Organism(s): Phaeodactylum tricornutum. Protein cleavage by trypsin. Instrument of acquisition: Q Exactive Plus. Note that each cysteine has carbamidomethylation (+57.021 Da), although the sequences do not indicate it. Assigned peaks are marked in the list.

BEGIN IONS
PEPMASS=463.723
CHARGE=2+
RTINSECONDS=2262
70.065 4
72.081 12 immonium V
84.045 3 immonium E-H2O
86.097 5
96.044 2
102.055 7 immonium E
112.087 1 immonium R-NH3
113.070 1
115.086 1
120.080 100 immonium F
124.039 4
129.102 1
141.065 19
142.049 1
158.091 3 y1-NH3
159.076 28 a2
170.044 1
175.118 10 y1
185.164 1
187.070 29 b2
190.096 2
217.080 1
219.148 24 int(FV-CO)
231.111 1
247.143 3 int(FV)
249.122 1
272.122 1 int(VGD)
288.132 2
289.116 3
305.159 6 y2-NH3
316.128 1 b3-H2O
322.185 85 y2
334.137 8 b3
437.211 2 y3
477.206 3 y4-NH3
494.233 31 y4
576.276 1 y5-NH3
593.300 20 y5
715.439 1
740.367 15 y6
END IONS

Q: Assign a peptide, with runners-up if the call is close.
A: GEFVGDFR
Probability: 0.99

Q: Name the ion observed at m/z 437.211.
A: That peak, m/z 437.211, is y3: the last 3 residues (DFR), charge 1+.

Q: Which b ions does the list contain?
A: b2 and b3.

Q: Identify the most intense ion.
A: At m/z 120.080 the ion is immonium F, which denotes the immonium ion of phenylalanine.

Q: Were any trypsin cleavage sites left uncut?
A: The peptide contains none.